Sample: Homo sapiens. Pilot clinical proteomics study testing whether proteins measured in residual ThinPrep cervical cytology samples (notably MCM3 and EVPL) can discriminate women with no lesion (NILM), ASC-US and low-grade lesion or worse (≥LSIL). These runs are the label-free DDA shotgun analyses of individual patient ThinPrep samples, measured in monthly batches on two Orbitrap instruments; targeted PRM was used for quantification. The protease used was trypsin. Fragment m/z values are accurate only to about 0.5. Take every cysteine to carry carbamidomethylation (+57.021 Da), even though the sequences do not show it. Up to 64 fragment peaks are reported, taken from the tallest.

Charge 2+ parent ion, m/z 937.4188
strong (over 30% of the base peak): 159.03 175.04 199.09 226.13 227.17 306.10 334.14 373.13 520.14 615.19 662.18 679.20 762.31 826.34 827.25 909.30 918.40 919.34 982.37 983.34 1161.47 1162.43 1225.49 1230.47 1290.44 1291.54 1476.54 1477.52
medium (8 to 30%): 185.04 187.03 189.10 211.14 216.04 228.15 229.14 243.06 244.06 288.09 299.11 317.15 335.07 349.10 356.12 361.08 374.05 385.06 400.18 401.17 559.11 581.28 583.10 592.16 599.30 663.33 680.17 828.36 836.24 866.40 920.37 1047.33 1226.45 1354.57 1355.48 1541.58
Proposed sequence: FWWENEGVFSM(+15.99)QQR(+14.02)
Certainty: 85%
Could also be: none of these - 15%
Formula: C86H116N22O24S
Monoisotopic mass: 1872.8254 Da
Precursor error: -1.2 ppm
Bond coverage: 9 of 13
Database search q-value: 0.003
Protein match: Myeloperoxidase (MPO, P05164)
Position in protein: 678-691
Taxon: Homo sapiens
Measured neutral mass: 1872.823 Da
Labelled peaks:
imm. W: 159.03
y1: 189.10
y2-H2O: 299.11
a2: 306.10
y2: 317.15
b2: 334.14
b3: 520.14
y4: 592.16
y5-NH3: 662.18
y5: 679.20
y5 13C: 680.17
y6: 826.34
y6 13C: 827.25
y8: 982.37
y8 13C: 983.34
y10: 1225.49
y10 13C: 1226.45
y11: 1354.57
y11 13C: 1355.48